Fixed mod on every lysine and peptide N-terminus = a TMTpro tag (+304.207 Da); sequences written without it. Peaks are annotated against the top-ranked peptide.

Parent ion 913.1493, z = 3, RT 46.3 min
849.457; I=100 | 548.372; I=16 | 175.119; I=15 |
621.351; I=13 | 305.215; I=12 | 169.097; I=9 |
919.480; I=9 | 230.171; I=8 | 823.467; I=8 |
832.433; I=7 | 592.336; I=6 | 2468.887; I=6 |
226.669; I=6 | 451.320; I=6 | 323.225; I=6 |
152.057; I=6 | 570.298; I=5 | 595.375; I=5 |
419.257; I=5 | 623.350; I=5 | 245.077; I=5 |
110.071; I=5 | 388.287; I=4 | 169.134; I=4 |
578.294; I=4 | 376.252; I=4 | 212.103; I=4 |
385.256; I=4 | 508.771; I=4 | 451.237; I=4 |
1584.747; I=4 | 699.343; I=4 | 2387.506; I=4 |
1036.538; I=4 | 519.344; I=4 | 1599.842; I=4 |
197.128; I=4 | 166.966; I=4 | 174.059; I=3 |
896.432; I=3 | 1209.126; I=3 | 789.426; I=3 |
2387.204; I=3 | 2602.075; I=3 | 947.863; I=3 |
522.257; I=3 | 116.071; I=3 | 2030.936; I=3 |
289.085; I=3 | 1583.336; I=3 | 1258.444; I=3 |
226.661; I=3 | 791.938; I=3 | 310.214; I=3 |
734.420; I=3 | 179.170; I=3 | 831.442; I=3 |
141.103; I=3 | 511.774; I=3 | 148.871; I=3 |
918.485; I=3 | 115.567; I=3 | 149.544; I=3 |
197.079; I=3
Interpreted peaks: 305.215 (intact tag) | 376.252 (b1) | 451.320 (y1) | 595.375 (y3) | 621.351 (b4) | 823.467 (y5) | 919.480 (b7)
Putative peptide: AASSPSNPAALPVASDSSPMGSK, highly likely, 90%
Modified residues: only the fixed ones; Theoretical neutral mass: 2736.4249 Da; Precursor error: +0.4 ppm; Explained intensity: 14%; Cleavages seen: 6 of 22; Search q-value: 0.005; From protein: Retinoic acid-induced protein 1 (RAI1, Q7Z5J4); Measured neutral mass: 2736.426 Da; Order taken from the database: A2-S4, P5-N7, P8-S18, P19-M20, G21-S22

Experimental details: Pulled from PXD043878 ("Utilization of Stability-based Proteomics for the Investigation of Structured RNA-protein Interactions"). Sampled organism(s): Homo sapiens. Sample conditions: strain: LNCaP; material: nuclear lysate. The protease here was trypsin. Acquisition: HCD on Orbitrap Exploris 480.